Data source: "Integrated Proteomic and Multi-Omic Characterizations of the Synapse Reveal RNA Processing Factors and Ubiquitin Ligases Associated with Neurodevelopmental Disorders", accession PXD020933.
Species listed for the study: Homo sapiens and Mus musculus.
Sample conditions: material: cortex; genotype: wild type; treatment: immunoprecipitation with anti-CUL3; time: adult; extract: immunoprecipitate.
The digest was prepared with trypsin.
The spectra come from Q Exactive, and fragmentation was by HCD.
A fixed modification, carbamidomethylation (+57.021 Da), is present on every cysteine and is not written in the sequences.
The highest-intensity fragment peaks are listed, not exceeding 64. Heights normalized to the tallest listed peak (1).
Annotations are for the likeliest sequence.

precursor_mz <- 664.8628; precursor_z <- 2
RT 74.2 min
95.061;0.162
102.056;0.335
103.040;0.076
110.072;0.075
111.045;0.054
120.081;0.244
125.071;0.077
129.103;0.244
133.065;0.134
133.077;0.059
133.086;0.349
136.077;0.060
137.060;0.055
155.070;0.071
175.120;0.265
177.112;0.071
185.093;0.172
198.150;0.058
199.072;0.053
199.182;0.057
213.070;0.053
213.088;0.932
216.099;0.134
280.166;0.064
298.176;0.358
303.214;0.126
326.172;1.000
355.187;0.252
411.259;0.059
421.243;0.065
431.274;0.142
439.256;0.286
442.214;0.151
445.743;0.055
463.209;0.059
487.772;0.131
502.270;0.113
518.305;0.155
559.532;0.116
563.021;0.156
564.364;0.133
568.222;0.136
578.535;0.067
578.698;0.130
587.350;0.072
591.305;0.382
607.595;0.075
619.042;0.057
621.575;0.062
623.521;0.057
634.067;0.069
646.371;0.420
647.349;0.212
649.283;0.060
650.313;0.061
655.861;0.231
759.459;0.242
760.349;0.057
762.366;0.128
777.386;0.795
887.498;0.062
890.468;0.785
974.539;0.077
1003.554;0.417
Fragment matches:
| m/z | ion |
|---|---|
| 102.06 | E immonium |
| 129.10 | y1-H2O |
| 185.09 | a2 |
| 213.09 | b2 |
| 298.18 | a3 |
| 303.21 | y2 |
| 326.17 | b3 |
| 411.26 | a4 |
| 421.24 | b4-H2O |
| 431.27 | y3 |
| 439.26 | b4 |
| 445.74 | y6²⁺ |
| 591.31 | y4 |
| 655.86 | prec-H2O²⁺ |
| 777.39 | y5 |
| 890.47 | y6 |
| 1003.55 | y7 |
ID: (+26.02)-EGLLLWCQRK (0.85)
Modifications: an acetaldehyde adduct on the N-terminus
Theoretical neutral mass: 1327.7071 Da
Precursor error: +3.0 ppm
Intensity explained: 54%
Neutral mass: 1327.711 Da
Order not fixed by the main ion series: E1-G2, R9-K10